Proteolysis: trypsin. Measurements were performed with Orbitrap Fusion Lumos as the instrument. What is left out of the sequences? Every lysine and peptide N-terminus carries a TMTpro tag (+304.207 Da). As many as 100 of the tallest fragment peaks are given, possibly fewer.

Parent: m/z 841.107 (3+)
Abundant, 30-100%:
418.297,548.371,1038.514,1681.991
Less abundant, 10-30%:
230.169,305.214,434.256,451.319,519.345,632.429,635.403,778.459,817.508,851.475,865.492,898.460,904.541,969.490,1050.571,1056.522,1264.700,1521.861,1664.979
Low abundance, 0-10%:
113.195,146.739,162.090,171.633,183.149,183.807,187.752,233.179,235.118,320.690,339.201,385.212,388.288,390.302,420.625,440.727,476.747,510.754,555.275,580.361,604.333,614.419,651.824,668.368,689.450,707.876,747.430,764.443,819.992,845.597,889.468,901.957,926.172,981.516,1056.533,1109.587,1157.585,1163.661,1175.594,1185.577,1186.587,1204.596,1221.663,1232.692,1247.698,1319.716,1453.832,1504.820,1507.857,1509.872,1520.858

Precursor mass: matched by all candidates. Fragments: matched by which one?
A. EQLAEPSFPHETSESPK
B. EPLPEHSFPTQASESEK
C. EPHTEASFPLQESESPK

Which one? C, EPHTEASFPLQESESPK.

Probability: 99%
Assignments:
ion	m/z
y1	451.319
y2	548.371
y3	635.403
y4	764.443
y5	851.475
y8	1221.663
b1	434.256
b3	668.368
b4^2+	385.212
b5	898.460
b6	969.490
b7	1056.533
b5-18^2+	440.727
b7-18	1038.514
b8-18	1185.577
PLQ internal	339.201
PLQES internal	555.275
whole tag	305.214
b8-18 M+1	1186.587